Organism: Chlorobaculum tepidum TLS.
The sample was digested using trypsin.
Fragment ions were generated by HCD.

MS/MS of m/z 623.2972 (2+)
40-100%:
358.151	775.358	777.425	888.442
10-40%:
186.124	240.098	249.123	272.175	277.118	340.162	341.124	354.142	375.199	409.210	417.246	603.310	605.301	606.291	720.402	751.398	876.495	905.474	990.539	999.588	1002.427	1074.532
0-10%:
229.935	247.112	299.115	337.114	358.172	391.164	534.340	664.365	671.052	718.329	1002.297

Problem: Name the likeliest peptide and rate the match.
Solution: NGWIGDADIER
Reliability: 99%

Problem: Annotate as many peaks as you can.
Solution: [(417.246, "y3"), (603.310, "y5"), (775.358, "y7"), (888.442, "y8"), (358.151, "b3"), (341.124, "b3-NH3")]

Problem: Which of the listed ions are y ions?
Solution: y3, y5, y7 and y8.

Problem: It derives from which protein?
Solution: Glucose-1-phosphate thymidylyltransferase (rfbA, Q8KFM1), residues 261 to 271.

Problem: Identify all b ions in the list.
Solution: b3.